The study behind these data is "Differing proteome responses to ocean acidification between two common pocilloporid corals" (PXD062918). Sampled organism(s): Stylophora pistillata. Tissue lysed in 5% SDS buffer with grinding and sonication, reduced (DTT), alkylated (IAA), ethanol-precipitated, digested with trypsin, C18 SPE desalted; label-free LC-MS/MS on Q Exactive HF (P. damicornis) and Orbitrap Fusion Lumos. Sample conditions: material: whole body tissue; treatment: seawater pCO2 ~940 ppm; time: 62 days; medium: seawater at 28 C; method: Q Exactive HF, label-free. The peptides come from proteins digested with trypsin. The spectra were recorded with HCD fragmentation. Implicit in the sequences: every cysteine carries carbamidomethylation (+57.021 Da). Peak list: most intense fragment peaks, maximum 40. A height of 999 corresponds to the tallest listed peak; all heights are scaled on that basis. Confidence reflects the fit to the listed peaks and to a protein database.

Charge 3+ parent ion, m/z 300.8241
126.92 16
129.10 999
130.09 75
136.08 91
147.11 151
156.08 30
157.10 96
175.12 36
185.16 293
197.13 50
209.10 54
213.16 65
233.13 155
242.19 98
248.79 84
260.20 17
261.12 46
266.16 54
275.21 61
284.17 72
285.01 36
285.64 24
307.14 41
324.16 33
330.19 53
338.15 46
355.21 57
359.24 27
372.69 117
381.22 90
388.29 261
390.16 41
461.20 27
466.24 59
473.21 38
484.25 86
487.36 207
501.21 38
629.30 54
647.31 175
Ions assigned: 147.11 y1 +K; 284.17 y2 +H; 355.21 y3 +A; 484.25 y4 +E; 647.31 y5 +Y; 324.16 y5++; 372.69 y6++ +P; 248.79 y6+++; 157.10 b2 +GV; 130.09 y1-NH3; 266.16 y2-H2O; 466.24 y4-H2O; 629.30 y5-H2O; 129.10 a2; 197.13 internal VP; 209.10 internal AH; 233.13 internal PY-CO; 261.12 internal PY; 338.15 internal EAH; 390.16 internal PYE; 461.20 internal PYEA; 501.21 internal YEAH; 136.08 imm Y
Proposed peptides:
1. GVPYEAHK, 99%
Modifications: none | Precursor mass error: +0.4 ppm | Share of listed intensity explained: 66% | Bond coverage: 6 of 7 | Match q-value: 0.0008 | Source protein: Protein DD3-3 (DD3-3, A0A2B4SL41) | Location: 336-343 | Order not fixed by the main ion series: G1-V2